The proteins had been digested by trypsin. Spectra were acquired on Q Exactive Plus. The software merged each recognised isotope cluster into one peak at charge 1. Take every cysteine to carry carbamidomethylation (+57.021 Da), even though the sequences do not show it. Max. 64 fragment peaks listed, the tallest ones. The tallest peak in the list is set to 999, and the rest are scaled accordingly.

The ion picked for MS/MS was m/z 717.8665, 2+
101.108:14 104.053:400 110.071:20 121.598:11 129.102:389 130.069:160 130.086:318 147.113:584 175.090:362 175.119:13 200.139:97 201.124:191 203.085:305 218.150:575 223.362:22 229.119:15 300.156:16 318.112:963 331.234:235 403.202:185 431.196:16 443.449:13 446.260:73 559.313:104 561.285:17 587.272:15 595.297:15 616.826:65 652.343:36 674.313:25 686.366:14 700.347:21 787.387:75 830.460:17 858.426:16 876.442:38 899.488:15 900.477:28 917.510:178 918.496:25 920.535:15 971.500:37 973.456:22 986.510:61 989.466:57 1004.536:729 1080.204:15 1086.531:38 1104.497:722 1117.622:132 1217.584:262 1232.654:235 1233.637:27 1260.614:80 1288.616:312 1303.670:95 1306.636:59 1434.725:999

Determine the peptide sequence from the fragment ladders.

For the precursor at m/z 717.8665 in charge state 2+, the neutral mass is 1433.718 Da.

Take water plus a proton (19.018) as the start and read the y series from the C-terminus:
y1 147.113: +128.095 = K
y2 218.150: +71.037 = A
y3 331.234: +113.084 = L/I
y4 446.260: +115.026 = D
y5 561.285: +115.025 = D
y 917.510: +356.225 = a gap, not read here
y 1004.536: +87.026 = S
y 1117.622: +113.086 = L/I
y 1232.654: +115.032 = D
MH+ minus the last y ion: 202.07 = a gap consistent with A + M, or D + S

b-ion ladder, read starting at the N-terminus, from a single proton (1.007):
b2 203.085: +202.078 = a gap consistent with A + M, or D + S, or T + T
b3 318.112: +115.027 = D
b4 431.196: +113.084 = L/I
b 989.466: +558.270 = a gap, not read here
b 1104.497: +115.031 = D
b 1217.584: +113.087 = L/I
b 1288.616: +71.032 = A
Going from the last b ion to the whole peptide (MH+ minus water): 128.10 = K

Combined: <gap 202.078>DLS<gap 356.225>DDLAK. These steps give only the mass of each gap. Any L could be I.

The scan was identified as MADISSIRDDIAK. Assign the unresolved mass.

The gap of 202.078 is MA, calculated 202.078.
The gap of 356.225 is SIR, calculated 356.217.
Its calculated mass is 1433.718 Da, and the precursor gives 1433.718.

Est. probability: 0.99
What each peak is:
147.113  y1
218.150  y2
331.234  y3
446.260  y4
561.285  y5
917.510  y8
1004.536  y9
1117.622  y10
559.313  y10^2
1232.654  y11
616.826  y11^2
652.343  y12^2
203.085  b2
318.112  b3
431.196  b4
989.466  b9
1104.497  b10
1217.584  b11
1288.616  b12
129.102  y1-H2O
130.086  y1-NH3
200.139  y2-H2O
201.124  y2-NH3
899.488  y8-H2O
900.477  y8-NH3
175.090  a2
403.202  a4
1434.725  precursor
229.119  internal-DI
300.156  internal-ADI
101.108  immonium K
104.053  immonium M